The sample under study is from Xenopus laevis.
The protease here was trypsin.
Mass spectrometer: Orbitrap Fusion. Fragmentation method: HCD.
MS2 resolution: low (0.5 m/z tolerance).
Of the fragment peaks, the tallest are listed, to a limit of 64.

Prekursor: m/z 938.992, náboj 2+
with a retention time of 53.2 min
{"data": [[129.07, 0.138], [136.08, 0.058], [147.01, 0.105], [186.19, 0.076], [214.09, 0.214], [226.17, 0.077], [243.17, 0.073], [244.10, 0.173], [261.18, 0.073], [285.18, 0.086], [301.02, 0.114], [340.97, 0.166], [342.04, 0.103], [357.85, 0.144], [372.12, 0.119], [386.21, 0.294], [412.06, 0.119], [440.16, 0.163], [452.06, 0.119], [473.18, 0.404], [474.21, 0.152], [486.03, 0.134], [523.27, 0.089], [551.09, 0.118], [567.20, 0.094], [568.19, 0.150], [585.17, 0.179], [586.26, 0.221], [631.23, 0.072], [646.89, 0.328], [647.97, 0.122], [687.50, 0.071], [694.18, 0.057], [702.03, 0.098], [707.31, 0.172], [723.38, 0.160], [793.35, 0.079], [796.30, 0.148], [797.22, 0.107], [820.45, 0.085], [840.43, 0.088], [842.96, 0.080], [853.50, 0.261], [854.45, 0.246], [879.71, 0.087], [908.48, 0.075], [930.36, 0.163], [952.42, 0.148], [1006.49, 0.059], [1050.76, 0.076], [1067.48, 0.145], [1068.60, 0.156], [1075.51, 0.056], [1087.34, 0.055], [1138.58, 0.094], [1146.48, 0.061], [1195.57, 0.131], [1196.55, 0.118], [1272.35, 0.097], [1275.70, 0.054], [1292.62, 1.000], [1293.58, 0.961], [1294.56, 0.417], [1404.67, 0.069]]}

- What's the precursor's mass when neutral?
  1875.969 Da = 2 × (m/z − 1.00728).

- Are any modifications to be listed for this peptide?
  The answer is no.

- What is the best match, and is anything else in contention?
  VNAGDQPGADVGPLISPAAK [very high, 99%]

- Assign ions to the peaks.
  1292.62: y14
1293.58: y14 isotope
473.18: y5
646.89: y14(2+)
386.21: y4
853.50: y9
586.26: y6
214.09: b2
585.17: b6
440.16: b5-NH3
474.21: y5 isotope
568.19: b6-NH3
796.30: y8
952.42: y10
1067.48: y11
129.07: y1-H2O
1195.57: y13
1196.55: y13 isotope
147.01: y1
342.04: b4
1138.58: y12
567.20: b6-H2O
285.18: b3
793.35: b9-NH3
186.19: a2
1404.67: b15
1006.49: b11-H2O
1275.70: y14-NH3

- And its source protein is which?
  Methylmalonate-semialdehyde/malonate-semialdehyde dehydrogenase [acylating], mitochondrial (aldh6a1.L, Q2VPL8), residues 333 to 352 (shared; other genes: 3).

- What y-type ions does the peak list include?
  y1, y4, y5, y6, y8, y9, y10, y11, y12, y13 and y14.